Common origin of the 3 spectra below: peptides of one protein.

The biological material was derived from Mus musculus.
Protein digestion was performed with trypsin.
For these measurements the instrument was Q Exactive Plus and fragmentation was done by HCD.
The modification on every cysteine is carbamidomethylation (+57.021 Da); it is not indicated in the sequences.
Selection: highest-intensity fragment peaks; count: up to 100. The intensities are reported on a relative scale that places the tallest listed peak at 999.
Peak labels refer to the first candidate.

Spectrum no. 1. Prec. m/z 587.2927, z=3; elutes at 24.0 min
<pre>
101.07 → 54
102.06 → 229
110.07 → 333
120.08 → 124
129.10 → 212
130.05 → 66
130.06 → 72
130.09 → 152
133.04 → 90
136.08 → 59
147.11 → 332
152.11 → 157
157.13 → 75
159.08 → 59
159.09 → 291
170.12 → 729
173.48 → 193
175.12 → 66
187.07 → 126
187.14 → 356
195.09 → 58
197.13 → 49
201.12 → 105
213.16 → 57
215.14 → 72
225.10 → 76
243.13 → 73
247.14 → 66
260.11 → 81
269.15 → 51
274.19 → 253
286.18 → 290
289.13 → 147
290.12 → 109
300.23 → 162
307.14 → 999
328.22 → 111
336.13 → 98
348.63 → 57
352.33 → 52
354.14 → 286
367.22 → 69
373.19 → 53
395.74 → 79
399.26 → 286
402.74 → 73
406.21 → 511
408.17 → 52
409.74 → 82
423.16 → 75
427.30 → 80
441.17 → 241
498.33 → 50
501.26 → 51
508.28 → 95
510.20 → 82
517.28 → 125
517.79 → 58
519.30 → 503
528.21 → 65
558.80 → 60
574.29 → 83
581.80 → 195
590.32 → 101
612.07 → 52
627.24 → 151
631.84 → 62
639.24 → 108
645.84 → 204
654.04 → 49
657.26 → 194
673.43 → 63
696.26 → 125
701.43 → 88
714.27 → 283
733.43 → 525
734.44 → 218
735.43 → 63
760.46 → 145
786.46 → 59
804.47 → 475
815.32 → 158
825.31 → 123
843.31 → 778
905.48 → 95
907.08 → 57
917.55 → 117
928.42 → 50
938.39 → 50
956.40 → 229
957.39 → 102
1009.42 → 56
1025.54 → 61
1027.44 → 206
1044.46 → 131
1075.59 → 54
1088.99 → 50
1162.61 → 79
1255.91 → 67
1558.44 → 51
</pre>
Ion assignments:
- 147.11: y1
- 307.14: y2
- 406.21: y3
- 519.30: y4
- 733.43: y5
- 367.22: y5++
- 804.47: y6
- 402.74: y6++
- 917.55: y7
- 354.14: b3
- 441.17: b4
- 528.21: b5
- 657.26: b6
- 714.27: b7
- 843.31: b8
- 956.40: b9
- 1027.44: b10
- 129.10: y1-H2O
- 130.09: y1-NH3
- 289.13: y2-H2O
- 290.12: y2-NH3
- 336.13: b3-H2O
- 423.16: b4-H2O
- 510.20: b5-H2O
- 639.24: b6-H2O
- 696.26: b7-H2O
- 348.63: b7-H2O++
- 825.31: b8-H2O
- 938.39: b9-H2O
- 1009.42: b10-H2O
- 815.32: a8
- 159.08: int EG-CO
- 187.07: int EG
- 213.16: int LV
- 215.14: int EL-CO
- 225.10: int HS
- 243.13: int EL
- 260.11: int VC
- 286.18: int AK[hydroxyisobutyryl]
- 300.23: int K[hydroxyisobutyryl]L-CO
- 328.22: int K[hydroxyisobutyryl]L
- 373.19: int LVC
- 399.26: int LAK[hydroxyisobutyryl]
- 427.30: int K[hydroxyisobutyryl]LV
- 498.33: int AK[hydroxyisobutyryl]LV
- 102.06: E immonium
- 110.07: H immonium
- 133.04: C(cam) immonium
Peptide matches:
1. SEHSSEGELAK[hydroxyisobutyryl]LVCK (confidence 90%)

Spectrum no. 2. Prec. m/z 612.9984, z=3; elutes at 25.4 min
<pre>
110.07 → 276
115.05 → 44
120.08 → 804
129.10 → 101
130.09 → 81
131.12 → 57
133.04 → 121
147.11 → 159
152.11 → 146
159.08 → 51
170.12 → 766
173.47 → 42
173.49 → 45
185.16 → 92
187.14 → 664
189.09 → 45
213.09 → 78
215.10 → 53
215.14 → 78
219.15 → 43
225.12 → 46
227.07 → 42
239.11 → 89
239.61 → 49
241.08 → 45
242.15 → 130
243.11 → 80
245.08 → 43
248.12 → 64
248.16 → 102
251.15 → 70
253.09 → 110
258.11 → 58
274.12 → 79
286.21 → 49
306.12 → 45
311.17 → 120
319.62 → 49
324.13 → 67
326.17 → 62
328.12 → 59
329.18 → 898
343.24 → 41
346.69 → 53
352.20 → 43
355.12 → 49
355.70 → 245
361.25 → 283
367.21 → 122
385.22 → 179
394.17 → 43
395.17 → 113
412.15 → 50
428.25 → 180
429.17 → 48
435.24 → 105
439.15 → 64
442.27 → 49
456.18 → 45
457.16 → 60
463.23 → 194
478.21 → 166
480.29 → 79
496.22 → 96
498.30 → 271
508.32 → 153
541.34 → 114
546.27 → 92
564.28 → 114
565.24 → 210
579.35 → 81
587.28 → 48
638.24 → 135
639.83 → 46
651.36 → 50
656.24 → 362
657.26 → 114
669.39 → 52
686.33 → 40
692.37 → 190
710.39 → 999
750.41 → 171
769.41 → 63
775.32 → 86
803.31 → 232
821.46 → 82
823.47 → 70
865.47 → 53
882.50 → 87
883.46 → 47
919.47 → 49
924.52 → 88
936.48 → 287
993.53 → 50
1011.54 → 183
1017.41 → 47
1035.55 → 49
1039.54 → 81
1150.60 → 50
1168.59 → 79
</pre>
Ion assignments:
- 147.11: y1
- 248.16: y2
- 385.22: y3
- 498.30: y4
- 710.39: y6
- 355.70: y6++
- 823.47: y7
- 924.52: y8
- 1039.54: y9
- 1168.59: y10
- 115.05: b2
- 329.18: b3
- 428.25: b4
- 541.34: b5
- 669.39: b6
- 129.10: y1-H2O
- 130.09: y1-NH3
- 367.21: y3-H2O
- 480.29: y4-H2O
- 692.37: y6-H2O
- 346.69: y6-H2O++
- 639.83: y11-H2O++
- 311.17: b3-H2O
- 326.17: int LPD
- 352.20: int LHT
- 463.23: int PDLH
- 564.28: int PDLHT
- 110.07: H immonium
Peptide matches:
1. GGK[hydroxyisobutyryl]VLQEDTLPDLHTK (confidence 90%)

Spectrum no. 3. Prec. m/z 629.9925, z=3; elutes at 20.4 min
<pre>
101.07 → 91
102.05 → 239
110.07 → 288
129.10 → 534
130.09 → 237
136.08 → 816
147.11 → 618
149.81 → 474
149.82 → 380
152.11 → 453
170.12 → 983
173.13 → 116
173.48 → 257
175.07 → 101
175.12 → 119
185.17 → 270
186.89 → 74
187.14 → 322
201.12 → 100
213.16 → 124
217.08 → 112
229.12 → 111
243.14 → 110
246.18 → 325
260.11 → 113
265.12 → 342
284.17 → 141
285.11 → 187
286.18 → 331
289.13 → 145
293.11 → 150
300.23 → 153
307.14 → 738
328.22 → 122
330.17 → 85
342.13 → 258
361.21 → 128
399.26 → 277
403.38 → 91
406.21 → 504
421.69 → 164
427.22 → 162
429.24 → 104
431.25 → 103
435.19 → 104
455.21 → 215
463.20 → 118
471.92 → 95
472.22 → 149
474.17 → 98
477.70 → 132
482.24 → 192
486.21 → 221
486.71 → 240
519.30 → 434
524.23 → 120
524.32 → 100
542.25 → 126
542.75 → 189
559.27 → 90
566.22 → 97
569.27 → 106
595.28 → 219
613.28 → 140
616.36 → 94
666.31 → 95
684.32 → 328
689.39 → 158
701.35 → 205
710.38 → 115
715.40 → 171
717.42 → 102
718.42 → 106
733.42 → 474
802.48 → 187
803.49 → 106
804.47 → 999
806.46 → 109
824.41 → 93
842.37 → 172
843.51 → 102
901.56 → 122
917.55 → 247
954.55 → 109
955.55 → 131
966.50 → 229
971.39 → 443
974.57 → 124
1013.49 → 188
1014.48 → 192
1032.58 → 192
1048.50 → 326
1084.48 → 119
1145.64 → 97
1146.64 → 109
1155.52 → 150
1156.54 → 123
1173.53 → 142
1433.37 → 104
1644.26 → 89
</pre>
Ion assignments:
- 147.11: y1
- 307.14: y2
- 406.21: y3
- 519.30: y4
- 733.42: y5
- 804.47: y6
- 917.55: y7
- 482.24: b4
- 569.27: b5
- 842.37: b8
- 421.69: b8++
- 971.39: b9
- 486.21: b9++
- 1084.48: b10
- 542.75: b10++
- 1155.52: b11
- 129.10: y1-H2O
- 130.09: y1-NH3
- 289.13: y2-H2O
- 477.70: b9-NH3++
- 399.26: int LAK[hydroxyisobutyryl]
- 102.05: E immonium
- 110.07: H immonium
- 486.71: b9++ iso1
Peptide matches:
1. KSEHSSEGELAK[hydroxyisobutyryl]LVCK (confidence 90%)

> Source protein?
Basigin (Bsg, P18572).

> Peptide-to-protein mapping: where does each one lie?
GGKVLQEDTLPDLHTK (174-189), KSEHSSEGELAKLVCK (228-243), SEHSSEGELAKLVCK (229-243).

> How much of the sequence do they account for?
The protein has 389 residues and they cover 32 of them (8%).